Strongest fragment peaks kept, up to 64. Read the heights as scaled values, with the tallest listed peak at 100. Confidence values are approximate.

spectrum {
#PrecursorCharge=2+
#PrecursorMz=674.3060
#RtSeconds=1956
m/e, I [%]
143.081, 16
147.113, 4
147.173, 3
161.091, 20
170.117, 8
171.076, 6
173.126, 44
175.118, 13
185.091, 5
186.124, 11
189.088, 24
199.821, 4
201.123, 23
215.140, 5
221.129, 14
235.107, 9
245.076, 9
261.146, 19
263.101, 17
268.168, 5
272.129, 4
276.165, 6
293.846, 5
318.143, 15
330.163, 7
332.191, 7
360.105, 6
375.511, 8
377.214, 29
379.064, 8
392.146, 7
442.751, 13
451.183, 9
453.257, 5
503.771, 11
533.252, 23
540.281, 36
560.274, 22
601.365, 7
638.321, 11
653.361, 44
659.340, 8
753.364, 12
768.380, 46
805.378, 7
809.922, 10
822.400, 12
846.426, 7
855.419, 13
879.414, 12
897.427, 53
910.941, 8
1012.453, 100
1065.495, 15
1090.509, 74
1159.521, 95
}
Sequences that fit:
- STFDEDLYTTR (high, 99%)
Elemental formula: C58H86N14O23 | Monoisotopic mass: 1346.5990 Da | Precursor mass error: -1.2 ppm | Share of listed intensity explained: 55%
Annotation:
- a2, 161.091
- b2-H2O, 171.076
- y1, 175.118
- b2, 189.088
- int. FD-CO, 235.107
- int. DE, 245.076
- int. FD, 263.101
- y2, 276.165
- b3-H2O, 318.143
- int. DED, 360.105
- y3, 377.214
- int. FDE, 392.146
- b4, 451.183
- y4, 540.281
- y5, 653.361
- y6, 768.380
- y7-H2O, 879.414
- y7, 897.427
- y8, 1012.453
- y9, 1159.521

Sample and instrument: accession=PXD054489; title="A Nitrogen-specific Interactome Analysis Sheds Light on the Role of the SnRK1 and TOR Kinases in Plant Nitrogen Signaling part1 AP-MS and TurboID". Sample: Arabidopsis thaliana. Sample conditions: strain: PSB-D cell culture; material: cell suspension culture cells. Enzymatic digestion was performed using trypsin. The spectra were recorded on Q Exactive.